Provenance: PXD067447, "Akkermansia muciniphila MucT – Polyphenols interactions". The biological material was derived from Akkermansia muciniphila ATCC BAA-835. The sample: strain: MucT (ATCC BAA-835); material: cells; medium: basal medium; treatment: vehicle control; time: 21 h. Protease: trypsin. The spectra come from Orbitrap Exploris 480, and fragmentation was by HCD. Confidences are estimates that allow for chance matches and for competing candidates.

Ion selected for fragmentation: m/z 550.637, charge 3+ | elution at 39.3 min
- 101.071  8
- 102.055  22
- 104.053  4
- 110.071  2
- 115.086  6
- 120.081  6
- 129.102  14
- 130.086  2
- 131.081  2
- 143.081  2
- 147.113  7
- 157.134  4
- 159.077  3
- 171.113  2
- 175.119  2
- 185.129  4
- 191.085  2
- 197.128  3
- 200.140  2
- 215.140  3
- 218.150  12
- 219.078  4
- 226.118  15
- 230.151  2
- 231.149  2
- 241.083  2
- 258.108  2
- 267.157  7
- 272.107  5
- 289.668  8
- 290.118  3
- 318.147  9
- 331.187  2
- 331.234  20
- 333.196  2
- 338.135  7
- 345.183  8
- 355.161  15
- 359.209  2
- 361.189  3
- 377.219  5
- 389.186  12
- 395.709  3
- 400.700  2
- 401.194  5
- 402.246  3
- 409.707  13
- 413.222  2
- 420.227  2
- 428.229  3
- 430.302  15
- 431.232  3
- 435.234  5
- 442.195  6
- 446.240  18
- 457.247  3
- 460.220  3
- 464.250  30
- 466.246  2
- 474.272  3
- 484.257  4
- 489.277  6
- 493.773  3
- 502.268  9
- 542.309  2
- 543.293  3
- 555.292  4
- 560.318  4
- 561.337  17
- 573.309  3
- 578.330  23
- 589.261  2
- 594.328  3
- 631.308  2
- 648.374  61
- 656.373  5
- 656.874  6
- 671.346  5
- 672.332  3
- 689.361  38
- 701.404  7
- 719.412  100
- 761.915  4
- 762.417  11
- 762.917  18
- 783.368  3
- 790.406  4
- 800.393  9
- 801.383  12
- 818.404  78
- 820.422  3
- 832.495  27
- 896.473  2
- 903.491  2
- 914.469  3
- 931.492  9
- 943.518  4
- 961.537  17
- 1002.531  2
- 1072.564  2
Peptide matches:
- KTFSPQEIASMVLAK [firm, 99%]
Modifications: none
Molecular formula: C74H124N18O22S
Calculated monoisotopic mass: 1648.8858 Da
Matched intensity: 78%
Cleavages seen: 12 of 14
Protein: Chaperone protein DnaK (dnaK, B2UKV6)
Protein positions: 110-124
Neutral mass: 1648.889 Da
Residues the ladder does not order: K1-T2, P5-Q6
Matched peaks:
147.113 y1
218.150 y2
331.234 y3
430.302 y4
561.337 y5
648.374 y6
719.412 y7
832.495 y8
961.537 y9
230.151 b2
377.219 b3
464.250 b4
689.361 b6
345.183 b6 2+
818.404 b7
409.707 b7 2+
931.492 b8
466.246 b8 2+
1002.531 b9
129.102 y1-H2O
130.086 y1-NH3
200.140 y2-H2O
701.404 y7-H2O
1072.564 y10-NH3
359.209 b3-H2O
446.240 b4-H2O
543.293 b5-H2O
671.346 b6-H2O
672.332 b6-NH3
800.393 b7-H2O
801.383 b7-NH3
400.700 b7-H2O 2+
401.194 b7-NH3 2+
914.469 b8-NH3
457.247 b8-H2O 2+
790.406 a7
903.491 a8
131.081 internal AS-CO
157.134 internal IA-CO
159.077 internal AS
185.129 internal IA
191.085 internal SM-CO
219.078 internal SM
226.118 internal PQ
258.108 internal QE
272.107 internal ASM-H2O
290.118 internal ASM
318.147 internal SMV
355.161 internal PQE
389.186 internal ASMV
431.232 internal SMVL
442.195 internal SPQE
460.220 internal FSPQ
101.071 imm. Q
102.055 imm. E
104.053 imm. M
120.081 imm. F